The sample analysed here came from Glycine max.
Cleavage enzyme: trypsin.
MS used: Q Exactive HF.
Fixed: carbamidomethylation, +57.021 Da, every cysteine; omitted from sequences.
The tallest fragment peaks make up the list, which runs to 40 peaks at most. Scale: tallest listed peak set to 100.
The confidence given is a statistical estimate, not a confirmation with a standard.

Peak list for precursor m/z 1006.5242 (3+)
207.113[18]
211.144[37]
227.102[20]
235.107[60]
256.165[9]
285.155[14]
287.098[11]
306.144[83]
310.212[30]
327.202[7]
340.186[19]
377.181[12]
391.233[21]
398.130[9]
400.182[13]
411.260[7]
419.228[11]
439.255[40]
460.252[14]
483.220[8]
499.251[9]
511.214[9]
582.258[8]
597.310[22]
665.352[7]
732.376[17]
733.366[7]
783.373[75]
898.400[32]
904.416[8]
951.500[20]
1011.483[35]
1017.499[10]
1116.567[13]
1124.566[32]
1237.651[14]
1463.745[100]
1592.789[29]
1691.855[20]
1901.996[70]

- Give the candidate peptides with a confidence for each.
  YAAIAQDNGLVPIVEPEILLDGEHGIDR (near certain)

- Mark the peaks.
  a(2) (207.113), PI internal (211.144), EP internal (227.102), b(2) (235.107), AAI internal (256.165), NGL internal (285.155), DNG internal (287.098), b(3) (306.144), LVP internal (310.212), AAIA internal (327.202), PEI internal (340.186), a(4) (391.233), DNGL internal (400.182), b(4) (419.228), PIVE internal (439.255), y(4) (460.252), y(5) (597.310), PIVEPE internal (665.352), y(13)++ (732.376), y(7) (783.373), y(8) (898.400), b(9) (904.416), y(17)++ (951.500), y(9) (1011.483), b(10) (1017.499), b(11) (1116.567), y(10) (1124.566), y(11) (1237.651), y(13) (1463.745), y(14) (1592.789), y(15) (1691.855), y(17) (1901.996)

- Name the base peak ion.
  The m/z 1463.745 peak is y(13), meaning the last 13 residues (PEILLDGEHGIDR), charge 1+.

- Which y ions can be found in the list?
  y4, y5, y7, y8, y9, y10, y11, y13, y14, y15 and y17.